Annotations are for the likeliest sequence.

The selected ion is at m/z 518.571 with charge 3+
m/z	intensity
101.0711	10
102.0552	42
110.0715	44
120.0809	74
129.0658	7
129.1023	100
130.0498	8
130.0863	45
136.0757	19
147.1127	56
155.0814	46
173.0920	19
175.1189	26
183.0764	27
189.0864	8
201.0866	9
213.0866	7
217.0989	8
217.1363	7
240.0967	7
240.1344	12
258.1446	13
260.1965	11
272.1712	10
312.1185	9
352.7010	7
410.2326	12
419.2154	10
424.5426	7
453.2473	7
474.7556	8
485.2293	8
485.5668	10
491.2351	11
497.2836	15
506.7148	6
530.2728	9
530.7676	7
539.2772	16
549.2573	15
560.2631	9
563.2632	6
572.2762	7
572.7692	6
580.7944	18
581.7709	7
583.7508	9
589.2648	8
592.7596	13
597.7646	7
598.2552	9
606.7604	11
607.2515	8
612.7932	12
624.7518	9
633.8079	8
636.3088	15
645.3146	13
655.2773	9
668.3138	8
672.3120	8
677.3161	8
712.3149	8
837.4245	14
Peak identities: 147.1127 (y1), 260.1965 (y2), 410.2326 (y6^2), 474.7556 (y7^2), 539.2772 (y8^2), 612.7932 (y9^2), 677.3161 (y10^2), 201.0866 (b2), 129.1023 (y1-18), 130.0863 (y1-17), 530.2728 (y8-18^2), 530.7676 (y8-17^2), 580.7944 (y9-64^2), 645.3146 (y10-64^2), 668.3138 (y10-18^2), 183.0764 (b2-18), 312.1185 (b3-18), 102.0552 (a1), 173.0920 (a2), 110.0715 (immonium H)
Interpretation: EAEM[Oxidation]EEHREHIK (confident)
Modifications: oxidation on M4 | Calculated monoisotopic mass: 1552.6940 Da | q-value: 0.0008 | Protein match: Eukaryotic translation initiation factor 4 gamma 1 (EIF4G1, Q04637) | Residues: 1008-1019 | Taxon: Homo sapiens | Residues whose order the peaks leave open: E1-A2, H7-H10

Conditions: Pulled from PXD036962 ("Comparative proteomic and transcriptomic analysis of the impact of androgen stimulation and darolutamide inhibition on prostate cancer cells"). Sample species: Homo sapiens. Sample conditions: strain: VCaP; material: prostate cancer cell line. The digestion used trypsin. Measured on Q Exactive Plus (HCD).